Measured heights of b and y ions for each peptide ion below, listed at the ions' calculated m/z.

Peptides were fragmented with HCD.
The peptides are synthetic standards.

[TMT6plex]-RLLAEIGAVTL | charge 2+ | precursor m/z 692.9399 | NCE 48
    132.102:15 = y1
    233.150:29 = y2
    386.271:18 = b1
    406.763:100 = b5^2
    463.305:18 = b6^2
    491.816:78 = b7^2
    499.355:5 = b2
    527.335:11 = b8^2
    612.439:6 = b3
    627.393:1 = b10^2
    683.477:10 = b4
    812.519:39 = b5
    925.603:4 = b6
    982.625:28 = b7
    1053.662:8 = b8

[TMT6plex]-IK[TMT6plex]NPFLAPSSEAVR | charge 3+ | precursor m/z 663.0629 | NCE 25
    529.842:50 = b5^2
    586.384:100 = b6^2
    621.902:100 = b7^2
    745.384:50 = y7

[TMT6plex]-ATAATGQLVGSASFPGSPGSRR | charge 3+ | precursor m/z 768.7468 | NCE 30
    175.119:25 = y1
    286.667:25 = y5^2
    301.207:25 = b1
    407.220:50 = y8^2
    473.292:12 = b3
    480.754:12 = y9^2
    544.329:25 = b4
    631.815:12 = y13^2
    645.377:25 = b5
    681.350:12 = y14^2
    702.398:12 = b6
    813.433:50 = y8
    830.457:100 = b7
    943.541:62 = b8
    951.993:25 = y20^2
    1002.516:50 = y21^2
    1042.609:25 = b9
    1047.533:12 = y10
    1065.561:38 = b21^2
    1262.624:25 = y13

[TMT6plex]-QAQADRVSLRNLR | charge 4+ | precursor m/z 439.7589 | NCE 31
    175.119:63 = y1
    288.203:11 = y2
    338.549:58 = y8^3
    358.229:79 = b1
    402.246:21 = y3
    429.266:100 = b2
    443.257:11 = y11^3
    450.248:11 = b6^2
    452.263:21 = b10^3
    466.936:16 = y12^3
    490.278:26 = b11^3
    507.320:11 = y8^2
    527.972:16 = b12^3
    543.299:21 = b8^2
    557.324:26 = b3
    599.841:5 = b9^2
    600.352:11 = y10^2
    699.900:5 = y12^2
    743.389:11 = b5

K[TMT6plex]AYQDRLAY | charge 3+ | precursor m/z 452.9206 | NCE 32
    182.081:62 = y1
    253.118:7 = y2
    429.302:100 = b2
    496.280:58 = b6^2
    522.303:16 = y4
    552.822:18 = b7^2
    588.340:40 = b8^2
    592.366:18 = b3
    637.330:60 = y5
    765.389:68 = y6
    835.451:5 = b5
    928.452:11 = y7

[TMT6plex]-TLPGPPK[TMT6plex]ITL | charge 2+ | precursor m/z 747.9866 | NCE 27
    331.218:23 = b1
    444.302:100 = b2
    449.302:1 = y6^2
    526.339:12 = y8^2
    541.355:2 = b3
    575.373:11 = b7^2
    582.881:9 = y9^2
    598.376:7 = b4
    631.915:30 = b8^2
    682.439:26 = b9^2
    800.544:2 = y5
    897.597:8 = y6
    954.619:5 = y7
    1051.671:68 = y8
    1164.755:7 = y9

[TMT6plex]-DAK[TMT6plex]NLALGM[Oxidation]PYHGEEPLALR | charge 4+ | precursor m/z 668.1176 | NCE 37
    175.119:19 = y1
    288.203:2 = y2
    345.197:6 = b1
    359.240:3 = y3
    387.250:2 = b3^2
    444.271:13 = b4^2
    472.324:2 = y4
    500.813:22 = b5^2
    511.275:41 = y9^2
    536.332:54 = b6^2
    569.377:32 = y5
    592.874:23 = b7^2
    595.996:4 = b12^3
    615.003:3 = b13^3
    621.385:100 = b8^2
    641.333:11 = y11^2
    658.017:4 = b14^3
    694.902:44 = b9^2
    698.420:13 = y6
    701.031:10 = b15^3
    733.382:3 = b16^3
    824.960:6 = b11^2
    827.462:9 = y7
    884.484:54 = y8
    1021.543:21 = y9
    1184.606:3 = y10
    1241.762:1 = b8
    1281.659:4 = y11

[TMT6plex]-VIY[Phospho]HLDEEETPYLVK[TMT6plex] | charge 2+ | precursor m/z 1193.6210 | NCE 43
    329.239:100 = b1
    376.276:77 = y1
    442.323:64 = b2
    475.344:37 = y2
    588.428:21 = y3
    590.286:11 = b7^2
    654.807:9 = b8^2
    685.352:45 = b3
    719.329:4 = b9^2
    751.492:5 = y4
    769.852:2 = b10^2
    822.411:29 = b4
    848.544:37 = y5
    935.495:8 = b5
    949.592:7 = y6
    1050.522:17 = b6
    1078.635:3 = y7
    1179.565:2 = b7
    1308.607:2 = b8
    1437.650:2 = b9

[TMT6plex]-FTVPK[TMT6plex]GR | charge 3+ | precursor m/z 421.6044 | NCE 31
    175.119:58 = y1
    232.140:7 = y2
    343.729:49 = y4^2
    377.239:28 = b1
    393.263:9 = y5^2
    443.787:50 = y6^2
    478.286:100 = b2
    516.336:60 = b5^2
    544.847:71 = b6^2
    577.355:52 = b3
    686.451:30 = y4
    785.519:4 = y5
    886.567:10 = y6

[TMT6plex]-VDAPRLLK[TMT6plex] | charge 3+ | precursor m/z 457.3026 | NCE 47
    329.239:16 = b1
    376.276:35 = y1
    384.732:8 = b5^2
    428.303:2 = y5^2
    444.266:100 = b2
    463.821:11 = y6^2
    489.360:26 = y2
    515.303:40 = b3
    521.335:2 = y7^2
    602.444:14 = y3

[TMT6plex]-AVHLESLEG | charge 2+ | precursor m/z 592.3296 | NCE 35
    205.082:4 = y2
    301.207:3 = b1
    318.166:1 = y3
    325.713:25 = b4^2
    390.234:74 = b5^2
    400.276:14 = b2
    405.198:1 = y4
    433.750:100 = b6^2
    490.292:9 = b7^2
    537.335:52 = b3
    554.814:16 = b8^2
    650.419:11 = b4
    779.461:12 = b5
    866.493:4 = b6

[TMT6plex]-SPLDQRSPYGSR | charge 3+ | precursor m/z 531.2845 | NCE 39
    175.119:12 = y1
    290.148:4 = y5^2
    317.202:22 = b1
    319.172:5 = y3
    333.664:1 = y6^2
    411.714:1 = y7^2
    463.766:4 = b6^2
    475.744:100 = y8^2
    482.236:4 = y4
    507.283:2 = b7^2
    527.339:8 = b3
    579.289:12 = y5
    637.341:1 = b9^2
    638.326:3 = y11^2
    642.366:46 = b4
    665.851:2 = b10^2
    666.321:12 = y6
    709.367:2 = b11^2
    770.425:1 = b5

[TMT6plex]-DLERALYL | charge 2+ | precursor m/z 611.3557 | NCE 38
    132.102:15 = y1
    295.165:80 = y2
    345.197:70 = b1
    372.216:88 = b4^2
    407.735:42 = b5^2
    458.281:45 = b2
    464.277:70 = b6^2
    545.808:63 = b7^2
    587.324:60 = b3
    635.388:37 = y5
    743.425:3 = b4
    764.430:25 = y6
    814.462:3 = b5
    877.514:100 = y7
    927.546:10 = b6

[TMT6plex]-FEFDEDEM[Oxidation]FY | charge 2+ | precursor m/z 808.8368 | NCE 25
    182.081:15 = y1
    329.150:100 = y2
    377.239:7 = b1
    476.185:24 = y3
    506.281:19 = b2
    653.350:25 = b3
    768.377:55 = b4
    897.419:73 = b5
    1012.446:68 = b6
    1141.489:83 = b7
    1288.524:81 = b8
    1435.593:4 = b9